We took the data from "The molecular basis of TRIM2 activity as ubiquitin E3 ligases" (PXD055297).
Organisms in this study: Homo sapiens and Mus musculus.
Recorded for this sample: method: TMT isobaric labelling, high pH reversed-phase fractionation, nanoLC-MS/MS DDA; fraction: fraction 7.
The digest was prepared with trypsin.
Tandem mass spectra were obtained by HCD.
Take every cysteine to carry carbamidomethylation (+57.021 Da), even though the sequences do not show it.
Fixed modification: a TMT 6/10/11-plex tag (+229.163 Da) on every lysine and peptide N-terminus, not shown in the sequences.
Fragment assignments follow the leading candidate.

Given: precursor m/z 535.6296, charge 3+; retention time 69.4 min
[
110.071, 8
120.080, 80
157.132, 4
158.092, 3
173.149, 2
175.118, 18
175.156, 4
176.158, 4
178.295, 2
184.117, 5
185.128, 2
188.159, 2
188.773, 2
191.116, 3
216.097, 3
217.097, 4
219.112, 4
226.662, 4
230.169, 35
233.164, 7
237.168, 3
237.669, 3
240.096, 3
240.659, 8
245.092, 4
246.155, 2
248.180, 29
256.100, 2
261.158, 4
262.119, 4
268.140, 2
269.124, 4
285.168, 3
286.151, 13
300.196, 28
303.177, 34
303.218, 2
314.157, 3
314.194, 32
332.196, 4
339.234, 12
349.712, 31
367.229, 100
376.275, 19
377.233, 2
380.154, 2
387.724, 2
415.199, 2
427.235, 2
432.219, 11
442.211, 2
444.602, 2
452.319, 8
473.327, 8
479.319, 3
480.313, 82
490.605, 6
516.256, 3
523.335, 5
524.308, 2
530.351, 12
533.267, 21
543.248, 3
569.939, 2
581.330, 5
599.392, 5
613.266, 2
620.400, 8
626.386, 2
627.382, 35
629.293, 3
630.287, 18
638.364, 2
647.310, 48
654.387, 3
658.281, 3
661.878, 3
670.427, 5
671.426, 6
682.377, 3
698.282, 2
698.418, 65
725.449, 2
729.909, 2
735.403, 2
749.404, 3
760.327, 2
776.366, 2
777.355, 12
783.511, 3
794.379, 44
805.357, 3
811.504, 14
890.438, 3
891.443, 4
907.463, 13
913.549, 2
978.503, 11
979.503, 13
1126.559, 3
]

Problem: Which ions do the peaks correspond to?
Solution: 110.07 -> Imm-H, 120.08 -> Imm-F, 157.13 -> int AL-CO, 158.09 -> y1-NH3, 175.12 -> y1, 184.12 -> b1 2+, 185.13 -> int AL, 191.12 -> int FA-CO, 216.10 -> int NT, 219.11 -> int FA, 230.17 -> whole tag, 233.16 -> int IF-CO, 240.66 -> b2 2+, 261.16 -> int IF, 262.12 -> int FN, 285.17 -> y2-H2O, 286.15 -> y2-NH3, 303.18 -> y2, 314.19 -> b3 2+, 332.20 -> int IFA, 339.23 -> a1, 349.71 -> b4 2+, 367.23 -> b1, 432.22 -> y3, 452.32 -> a2, 480.31 -> b2, 533.27 -> y4, 599.39 -> a3, 627.38 -> b3, 630.29 -> y5-NH3, 647.31 -> y5, 670.43 -> a4, 698.42 -> b4, 776.37 -> y6-H2O, 777.36 -> y6-NH3, 783.51 -> a5, 794.38 -> y6, 811.50 -> b5, 890.44 -> y7-NH3, 891.44 -> y7-NH3 M+1, 907.46 -> y7, 978.50 -> y8, 979.50 -> y8 M+1

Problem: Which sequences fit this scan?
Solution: HIFALFNTEQR, almost certain, 99%

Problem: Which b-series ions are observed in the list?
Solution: b1, b2, b3, b4 and b5.

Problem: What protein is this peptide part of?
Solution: Dynamin-3 (DNM3, Q9UQ16, Homo sapiens), residues 590 to 600 (shared; other genes: 2).

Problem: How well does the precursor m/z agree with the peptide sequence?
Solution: The theoretical value, m/z 535.6297, yields a relative error of -0.2 ppm.

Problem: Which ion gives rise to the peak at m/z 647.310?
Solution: For m/z 647.310, the assignment is y5: the last 5 residues (NTEQR), charge 1+.